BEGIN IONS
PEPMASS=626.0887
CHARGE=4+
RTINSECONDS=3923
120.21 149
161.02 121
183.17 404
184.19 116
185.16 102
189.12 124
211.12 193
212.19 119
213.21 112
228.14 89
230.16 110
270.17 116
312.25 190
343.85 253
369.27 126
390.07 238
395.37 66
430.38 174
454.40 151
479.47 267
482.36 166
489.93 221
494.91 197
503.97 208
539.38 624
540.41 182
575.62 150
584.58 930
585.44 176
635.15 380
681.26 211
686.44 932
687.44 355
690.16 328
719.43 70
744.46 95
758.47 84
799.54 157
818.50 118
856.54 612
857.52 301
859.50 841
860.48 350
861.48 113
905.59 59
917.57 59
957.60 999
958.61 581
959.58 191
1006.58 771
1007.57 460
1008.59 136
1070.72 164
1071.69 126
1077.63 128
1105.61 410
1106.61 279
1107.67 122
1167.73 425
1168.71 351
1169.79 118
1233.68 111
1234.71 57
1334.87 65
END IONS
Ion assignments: 482.36 (y4) | 539.38 (y5) | 686.44 (y6) | 343.85 (y6++) | 799.54 (y7) | 856.54 (y8) | 957.60 (y9) | 479.47 (y9++) | 1070.72 (y10) | 1167.73 (y11) | 584.58 (y11++) | 390.07 (y11+++) | 635.15 (y12++) | 189.12 (b2) | 744.46 (b7) | 859.50 (b8) | 430.38 (b8++) | 1006.58 (b9) | 503.97 (b9++) | 1105.61 (b10) | 1233.68 (b11) | 1334.87 (b12) | 575.62 (y11-H2O++) | 1077.63 (a10) | 120.21 (F immonium) | 540.41 (y5 M+1) | 687.44 (y6 M+1) | 857.52 (y8 M+1) | 860.48 (b8 M+1) | 958.61 (y9 M+1) | 1007.57 (b9 M+1) | 1071.69 (y10 M+1) | 1106.61 (b10 M+1) | 1168.71 (y11 M+1) | 1234.71 (b11 M+1)
Best candidate: TSVTRQADFVQTPITGIFGGHIR [0.99]
PTMs: none; Elemental formula: C111H177N33O33; Monoisotopic mass: 2500.3187 Da; Mass error: +2.8 ppm; Explained intensity: 75%; Bond coverage: 14 of 22; From protein: Ubiquitin carboxyl-terminal hydrolase 10 (USP10, Q14694); Position in protein: 589-611; Species: Homo sapiens

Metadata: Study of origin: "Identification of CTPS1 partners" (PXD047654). This sample is of Homo sapiens origin. Sample conditions: strain: HEK293T; material: cells; extract: GFP-Trap immunoprecipitate, on-bead tryptic digest. Protease for the digest: trypsin. Mass spectrometer: Orbitrap Fusion. Fragmentation method: HCD. Fragment masses are of low resolution, good to about 0.5 m/z.